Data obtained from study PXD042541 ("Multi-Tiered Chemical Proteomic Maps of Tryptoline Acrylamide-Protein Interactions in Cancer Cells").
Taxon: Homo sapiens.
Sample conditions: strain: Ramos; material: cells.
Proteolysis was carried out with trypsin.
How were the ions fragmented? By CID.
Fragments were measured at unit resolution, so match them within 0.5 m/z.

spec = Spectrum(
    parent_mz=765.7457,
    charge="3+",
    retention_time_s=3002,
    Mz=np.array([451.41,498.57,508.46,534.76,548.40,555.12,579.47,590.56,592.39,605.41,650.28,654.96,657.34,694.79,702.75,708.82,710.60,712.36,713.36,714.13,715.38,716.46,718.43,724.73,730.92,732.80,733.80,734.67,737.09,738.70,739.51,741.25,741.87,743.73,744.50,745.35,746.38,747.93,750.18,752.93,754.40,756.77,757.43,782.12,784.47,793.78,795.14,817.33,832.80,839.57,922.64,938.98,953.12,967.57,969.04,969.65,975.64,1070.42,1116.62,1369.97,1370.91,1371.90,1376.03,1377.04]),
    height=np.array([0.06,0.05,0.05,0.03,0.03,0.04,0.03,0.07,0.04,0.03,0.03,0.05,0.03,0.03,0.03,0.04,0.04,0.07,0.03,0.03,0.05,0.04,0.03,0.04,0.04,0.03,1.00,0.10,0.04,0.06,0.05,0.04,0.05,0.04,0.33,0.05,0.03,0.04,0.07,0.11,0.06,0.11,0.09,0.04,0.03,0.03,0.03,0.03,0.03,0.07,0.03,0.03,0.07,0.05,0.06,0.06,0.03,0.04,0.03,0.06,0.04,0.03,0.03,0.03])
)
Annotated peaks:
y1 +K(tmtpro): 451.41
y6: 1116.62
b8++: 590.56
b9++ +E: 654.96
Candidates:
- (tmtpro)-QVVHLNLAEDC(cam)M(ox)NK(tmtpro) (prob. 90%)
Modifications: a TMTpro tag on the N-terminus, carbamidomethylation on C11, oxidation on M12 and a TMTpro tag on K14 | Chemical formula: C85[13C]14H165N23[15N]4O30S2 | Theoretical neutral mass: 2294.2008 Da | Bond coverage: 3 of 13 | Protein's organism: Homo sapiens | Stretches of unproven order: Q1-A8, D10-N13